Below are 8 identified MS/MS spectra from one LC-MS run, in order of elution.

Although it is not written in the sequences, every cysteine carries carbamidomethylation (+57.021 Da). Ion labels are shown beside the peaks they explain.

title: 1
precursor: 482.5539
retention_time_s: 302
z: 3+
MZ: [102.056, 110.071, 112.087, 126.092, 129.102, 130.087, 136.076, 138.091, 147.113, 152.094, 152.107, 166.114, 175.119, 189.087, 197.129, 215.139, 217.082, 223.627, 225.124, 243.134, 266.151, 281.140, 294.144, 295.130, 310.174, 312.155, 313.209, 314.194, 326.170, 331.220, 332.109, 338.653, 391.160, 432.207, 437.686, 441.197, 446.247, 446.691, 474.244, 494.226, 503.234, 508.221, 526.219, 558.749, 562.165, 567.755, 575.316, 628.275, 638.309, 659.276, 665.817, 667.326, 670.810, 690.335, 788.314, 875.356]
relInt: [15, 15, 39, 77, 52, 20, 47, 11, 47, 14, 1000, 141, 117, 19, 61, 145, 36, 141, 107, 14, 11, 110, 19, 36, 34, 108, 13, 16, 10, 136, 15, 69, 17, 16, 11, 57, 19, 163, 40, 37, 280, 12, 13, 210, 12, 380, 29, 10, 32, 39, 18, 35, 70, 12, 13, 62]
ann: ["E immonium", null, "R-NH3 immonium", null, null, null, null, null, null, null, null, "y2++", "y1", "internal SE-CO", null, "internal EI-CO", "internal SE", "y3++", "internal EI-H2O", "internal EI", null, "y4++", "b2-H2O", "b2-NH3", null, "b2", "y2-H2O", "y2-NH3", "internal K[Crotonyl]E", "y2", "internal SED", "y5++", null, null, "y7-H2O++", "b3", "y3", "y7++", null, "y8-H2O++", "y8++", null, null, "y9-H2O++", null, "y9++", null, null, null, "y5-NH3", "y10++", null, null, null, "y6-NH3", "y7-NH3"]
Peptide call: DK[Crotonyl]EISEDDDRR
Est. probability: 99%
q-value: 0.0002
Stretches of unproven order: S5-E6

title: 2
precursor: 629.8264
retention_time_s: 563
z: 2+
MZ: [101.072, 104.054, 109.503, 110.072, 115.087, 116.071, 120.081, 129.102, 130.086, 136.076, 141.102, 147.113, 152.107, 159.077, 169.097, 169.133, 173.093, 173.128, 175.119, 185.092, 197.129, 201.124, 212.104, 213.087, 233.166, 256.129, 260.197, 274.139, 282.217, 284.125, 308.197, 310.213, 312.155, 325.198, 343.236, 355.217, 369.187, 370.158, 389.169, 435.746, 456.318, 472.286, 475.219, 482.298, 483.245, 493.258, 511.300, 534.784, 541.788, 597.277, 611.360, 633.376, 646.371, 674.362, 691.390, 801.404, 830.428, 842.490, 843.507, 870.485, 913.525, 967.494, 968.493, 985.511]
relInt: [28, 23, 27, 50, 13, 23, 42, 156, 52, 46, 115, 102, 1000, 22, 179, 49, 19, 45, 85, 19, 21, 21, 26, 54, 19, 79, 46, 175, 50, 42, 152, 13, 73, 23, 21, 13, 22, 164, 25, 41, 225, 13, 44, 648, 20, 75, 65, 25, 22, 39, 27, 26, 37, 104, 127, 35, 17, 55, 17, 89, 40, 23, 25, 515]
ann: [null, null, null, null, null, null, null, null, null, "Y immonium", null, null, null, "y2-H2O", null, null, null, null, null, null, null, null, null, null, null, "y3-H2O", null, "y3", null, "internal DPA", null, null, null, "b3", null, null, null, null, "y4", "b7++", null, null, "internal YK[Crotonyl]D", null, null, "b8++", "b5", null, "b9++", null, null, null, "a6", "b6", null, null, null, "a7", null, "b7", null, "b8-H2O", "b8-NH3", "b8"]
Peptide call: RPASVYK[Crotonyl]DPAS
Est. probability: 99%
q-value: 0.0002
Stretches of unproven order: R1-A3, S4-V5, A10-S11

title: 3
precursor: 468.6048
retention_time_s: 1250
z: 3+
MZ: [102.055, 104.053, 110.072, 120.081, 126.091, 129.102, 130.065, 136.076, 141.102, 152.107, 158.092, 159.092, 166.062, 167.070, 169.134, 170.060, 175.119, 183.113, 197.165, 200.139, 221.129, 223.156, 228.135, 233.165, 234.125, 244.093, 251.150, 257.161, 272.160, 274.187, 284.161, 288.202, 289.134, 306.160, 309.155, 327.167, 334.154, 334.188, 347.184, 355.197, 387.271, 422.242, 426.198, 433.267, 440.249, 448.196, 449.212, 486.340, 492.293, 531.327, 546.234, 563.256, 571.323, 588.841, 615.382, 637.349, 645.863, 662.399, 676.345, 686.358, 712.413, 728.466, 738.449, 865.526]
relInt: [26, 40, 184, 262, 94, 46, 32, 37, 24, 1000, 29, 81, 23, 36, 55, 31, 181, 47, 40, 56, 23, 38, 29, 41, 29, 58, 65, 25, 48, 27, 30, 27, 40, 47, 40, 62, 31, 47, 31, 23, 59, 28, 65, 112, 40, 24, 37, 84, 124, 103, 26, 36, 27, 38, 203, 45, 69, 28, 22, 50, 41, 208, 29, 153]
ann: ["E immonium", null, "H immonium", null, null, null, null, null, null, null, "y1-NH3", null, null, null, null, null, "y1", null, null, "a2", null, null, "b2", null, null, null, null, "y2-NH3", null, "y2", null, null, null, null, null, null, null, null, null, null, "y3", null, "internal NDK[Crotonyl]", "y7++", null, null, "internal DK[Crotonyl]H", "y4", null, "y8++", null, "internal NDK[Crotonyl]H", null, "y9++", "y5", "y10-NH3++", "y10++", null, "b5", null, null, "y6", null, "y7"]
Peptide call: INDK[Crotonyl]HIEVIVR
Est. probability: 99%
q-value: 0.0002
Stretches of unproven order: none

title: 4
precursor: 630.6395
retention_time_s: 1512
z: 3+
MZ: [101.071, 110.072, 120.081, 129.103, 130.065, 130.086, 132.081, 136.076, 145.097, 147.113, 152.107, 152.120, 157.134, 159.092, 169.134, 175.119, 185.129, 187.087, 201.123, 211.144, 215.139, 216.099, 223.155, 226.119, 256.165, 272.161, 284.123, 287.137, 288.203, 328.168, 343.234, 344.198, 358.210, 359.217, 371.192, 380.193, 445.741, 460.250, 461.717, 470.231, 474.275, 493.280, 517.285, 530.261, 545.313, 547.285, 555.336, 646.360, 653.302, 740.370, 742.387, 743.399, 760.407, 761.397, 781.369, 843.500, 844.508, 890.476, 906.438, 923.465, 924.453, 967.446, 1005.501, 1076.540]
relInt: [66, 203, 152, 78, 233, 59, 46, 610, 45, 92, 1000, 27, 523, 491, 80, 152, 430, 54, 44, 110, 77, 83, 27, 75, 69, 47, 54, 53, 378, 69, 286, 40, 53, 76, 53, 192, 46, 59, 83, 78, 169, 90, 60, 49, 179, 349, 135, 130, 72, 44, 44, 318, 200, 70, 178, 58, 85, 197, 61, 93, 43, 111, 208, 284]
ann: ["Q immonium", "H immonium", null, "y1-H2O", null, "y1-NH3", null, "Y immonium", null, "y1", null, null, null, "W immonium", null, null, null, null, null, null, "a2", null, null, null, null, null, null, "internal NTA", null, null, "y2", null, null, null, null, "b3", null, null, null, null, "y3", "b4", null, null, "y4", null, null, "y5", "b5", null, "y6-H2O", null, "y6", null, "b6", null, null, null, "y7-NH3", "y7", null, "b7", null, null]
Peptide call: LEHICQWYNTAMK[Crotonyl]K
Est. probability: 99%
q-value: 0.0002
Stretches of unproven order: L1-H3

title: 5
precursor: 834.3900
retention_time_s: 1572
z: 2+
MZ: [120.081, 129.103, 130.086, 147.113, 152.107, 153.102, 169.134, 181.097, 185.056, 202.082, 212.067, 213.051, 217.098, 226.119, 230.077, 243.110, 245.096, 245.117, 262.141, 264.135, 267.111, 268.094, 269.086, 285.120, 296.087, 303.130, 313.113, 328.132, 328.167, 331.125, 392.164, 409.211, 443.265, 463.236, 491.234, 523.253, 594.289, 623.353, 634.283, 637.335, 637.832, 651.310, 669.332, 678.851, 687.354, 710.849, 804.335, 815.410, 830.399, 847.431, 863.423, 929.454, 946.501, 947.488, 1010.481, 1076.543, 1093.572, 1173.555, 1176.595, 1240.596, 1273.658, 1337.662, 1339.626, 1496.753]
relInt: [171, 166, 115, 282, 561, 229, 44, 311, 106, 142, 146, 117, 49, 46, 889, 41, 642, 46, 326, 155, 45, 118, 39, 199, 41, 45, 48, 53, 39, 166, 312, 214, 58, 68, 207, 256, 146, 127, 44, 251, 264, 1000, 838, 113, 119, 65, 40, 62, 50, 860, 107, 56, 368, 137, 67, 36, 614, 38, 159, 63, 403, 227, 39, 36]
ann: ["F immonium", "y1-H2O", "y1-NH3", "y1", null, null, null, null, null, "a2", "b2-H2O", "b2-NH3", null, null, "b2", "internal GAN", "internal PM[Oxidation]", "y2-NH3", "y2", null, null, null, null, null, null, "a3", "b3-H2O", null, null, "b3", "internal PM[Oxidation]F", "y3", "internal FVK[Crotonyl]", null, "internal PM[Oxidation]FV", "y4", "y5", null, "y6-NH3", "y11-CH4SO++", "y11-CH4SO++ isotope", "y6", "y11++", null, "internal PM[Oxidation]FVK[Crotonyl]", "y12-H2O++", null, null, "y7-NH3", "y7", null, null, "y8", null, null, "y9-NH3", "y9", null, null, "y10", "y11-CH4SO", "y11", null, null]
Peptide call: DNTPM[Oxidation]FVK[Crotonyl]GANFDK
Est. probability: 99%
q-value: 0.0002
Stretches of unproven order: D1-N2

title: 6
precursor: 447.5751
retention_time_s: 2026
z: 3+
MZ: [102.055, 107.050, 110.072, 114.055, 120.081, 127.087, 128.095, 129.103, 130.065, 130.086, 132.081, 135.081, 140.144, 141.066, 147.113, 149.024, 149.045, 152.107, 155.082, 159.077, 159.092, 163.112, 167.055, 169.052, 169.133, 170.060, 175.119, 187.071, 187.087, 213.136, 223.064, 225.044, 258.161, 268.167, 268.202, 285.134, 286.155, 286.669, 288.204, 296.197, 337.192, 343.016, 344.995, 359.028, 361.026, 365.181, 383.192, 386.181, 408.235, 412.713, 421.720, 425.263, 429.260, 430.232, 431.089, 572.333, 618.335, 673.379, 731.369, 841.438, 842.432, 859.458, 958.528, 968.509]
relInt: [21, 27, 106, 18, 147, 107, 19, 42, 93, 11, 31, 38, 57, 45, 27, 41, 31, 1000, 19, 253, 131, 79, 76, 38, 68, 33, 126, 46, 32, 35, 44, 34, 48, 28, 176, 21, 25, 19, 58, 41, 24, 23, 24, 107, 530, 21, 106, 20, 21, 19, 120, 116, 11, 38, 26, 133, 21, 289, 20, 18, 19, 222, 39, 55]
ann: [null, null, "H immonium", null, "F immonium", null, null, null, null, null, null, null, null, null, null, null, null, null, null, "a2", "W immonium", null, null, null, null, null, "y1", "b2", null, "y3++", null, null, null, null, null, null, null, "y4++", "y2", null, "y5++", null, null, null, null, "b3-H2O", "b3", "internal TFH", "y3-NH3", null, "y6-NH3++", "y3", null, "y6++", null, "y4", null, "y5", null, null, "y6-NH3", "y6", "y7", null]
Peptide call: DAK[Crotonyl]VWTFHLR
Est. probability: 99%
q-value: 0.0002
Stretches of unproven order: D1-A2

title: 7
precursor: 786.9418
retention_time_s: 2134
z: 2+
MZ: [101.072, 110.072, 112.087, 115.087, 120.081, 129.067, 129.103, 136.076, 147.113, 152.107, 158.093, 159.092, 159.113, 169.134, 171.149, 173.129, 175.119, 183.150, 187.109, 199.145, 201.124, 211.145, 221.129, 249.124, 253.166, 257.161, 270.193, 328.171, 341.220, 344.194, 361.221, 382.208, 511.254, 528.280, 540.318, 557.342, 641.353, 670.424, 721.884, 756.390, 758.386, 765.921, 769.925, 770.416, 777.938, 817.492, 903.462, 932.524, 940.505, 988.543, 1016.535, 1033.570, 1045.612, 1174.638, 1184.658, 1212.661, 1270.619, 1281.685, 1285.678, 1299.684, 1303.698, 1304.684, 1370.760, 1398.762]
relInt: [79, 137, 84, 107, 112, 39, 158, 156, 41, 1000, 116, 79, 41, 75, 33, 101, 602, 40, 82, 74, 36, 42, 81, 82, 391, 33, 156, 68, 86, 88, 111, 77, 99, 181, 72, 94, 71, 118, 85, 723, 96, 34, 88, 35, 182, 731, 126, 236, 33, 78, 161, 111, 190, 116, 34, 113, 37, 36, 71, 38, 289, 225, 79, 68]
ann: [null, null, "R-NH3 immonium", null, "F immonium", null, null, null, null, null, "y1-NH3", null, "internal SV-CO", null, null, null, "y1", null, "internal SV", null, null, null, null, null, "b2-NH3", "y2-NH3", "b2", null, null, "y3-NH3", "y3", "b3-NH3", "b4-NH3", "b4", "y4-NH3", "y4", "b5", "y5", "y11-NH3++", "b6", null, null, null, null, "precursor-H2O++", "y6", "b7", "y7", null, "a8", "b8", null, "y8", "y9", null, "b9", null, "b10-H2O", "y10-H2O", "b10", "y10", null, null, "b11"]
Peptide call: LREELDFLK[Crotonyl]SVR
Est. probability: 99%
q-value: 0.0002
Stretches of unproven order: L1-R2

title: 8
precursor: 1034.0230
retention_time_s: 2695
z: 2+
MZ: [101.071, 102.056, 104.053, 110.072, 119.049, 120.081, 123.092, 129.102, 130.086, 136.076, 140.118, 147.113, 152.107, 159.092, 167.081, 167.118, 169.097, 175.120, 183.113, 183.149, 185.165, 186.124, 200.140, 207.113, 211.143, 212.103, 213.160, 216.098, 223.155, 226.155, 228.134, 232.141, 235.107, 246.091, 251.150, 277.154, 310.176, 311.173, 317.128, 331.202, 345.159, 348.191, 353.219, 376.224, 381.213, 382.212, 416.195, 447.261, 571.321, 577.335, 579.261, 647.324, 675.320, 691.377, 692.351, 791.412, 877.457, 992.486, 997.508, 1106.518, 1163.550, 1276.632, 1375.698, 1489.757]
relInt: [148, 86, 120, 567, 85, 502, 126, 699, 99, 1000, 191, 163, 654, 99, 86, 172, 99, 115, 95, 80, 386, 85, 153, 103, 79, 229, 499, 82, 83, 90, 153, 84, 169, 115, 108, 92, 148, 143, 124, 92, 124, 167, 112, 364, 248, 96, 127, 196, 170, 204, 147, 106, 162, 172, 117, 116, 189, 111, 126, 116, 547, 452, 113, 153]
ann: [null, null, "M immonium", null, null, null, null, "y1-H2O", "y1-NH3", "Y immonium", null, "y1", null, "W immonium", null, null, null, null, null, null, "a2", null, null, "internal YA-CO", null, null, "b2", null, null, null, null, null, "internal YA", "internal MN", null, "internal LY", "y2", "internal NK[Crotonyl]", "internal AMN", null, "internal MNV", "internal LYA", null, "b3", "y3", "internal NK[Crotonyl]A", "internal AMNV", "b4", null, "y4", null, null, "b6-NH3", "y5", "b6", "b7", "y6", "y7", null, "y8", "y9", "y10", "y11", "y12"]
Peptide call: VLYAMNVLGNDWNK[Crotonyl]AYK
Est. probability: 99%
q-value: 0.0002
Stretches of unproven order: V1-L2

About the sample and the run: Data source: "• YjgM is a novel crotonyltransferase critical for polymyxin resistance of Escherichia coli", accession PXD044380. organism=Escherichia coli. The study asks whether lysine crotonylation occurs in Escherichia coli and how the crotonyltransferase YjgM affects polymyxin resistance through crotonylation of PmrA. Crotonylated peptides were enriched from whole-cell protein digests and analysed by LC-MS/MS. Only one wild-type run is deposited here. Sample details: material: whole-cell protein; genotype: wild type; extract: crotonyl-lysine peptide enrichment. Cleaved with trypsin. Data were collected with HCD fragmentation on Q Exactive.